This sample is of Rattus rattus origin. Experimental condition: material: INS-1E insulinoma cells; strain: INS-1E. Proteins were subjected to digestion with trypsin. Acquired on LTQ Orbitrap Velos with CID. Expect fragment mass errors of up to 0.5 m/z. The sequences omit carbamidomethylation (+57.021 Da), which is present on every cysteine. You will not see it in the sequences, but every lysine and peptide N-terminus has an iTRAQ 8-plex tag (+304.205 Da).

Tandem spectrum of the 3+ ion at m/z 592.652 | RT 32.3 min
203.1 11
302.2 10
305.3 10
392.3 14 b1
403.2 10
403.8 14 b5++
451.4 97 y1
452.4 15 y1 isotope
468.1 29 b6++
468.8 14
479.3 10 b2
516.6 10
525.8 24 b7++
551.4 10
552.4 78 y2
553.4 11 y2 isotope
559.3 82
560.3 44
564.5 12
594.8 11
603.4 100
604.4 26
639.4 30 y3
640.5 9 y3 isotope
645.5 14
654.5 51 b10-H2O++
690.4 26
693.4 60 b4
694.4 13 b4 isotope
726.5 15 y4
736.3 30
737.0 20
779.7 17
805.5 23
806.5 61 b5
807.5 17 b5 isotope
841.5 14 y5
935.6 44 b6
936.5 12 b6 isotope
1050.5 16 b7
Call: SSVDLEDSSTK
Reliability: 0.99
Other possibilities: -
Backbone bonds with an ion: 9 of 10; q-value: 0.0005; Observed mass: 1774.934 Da; Residues whose order the peaks leave open: V3-D4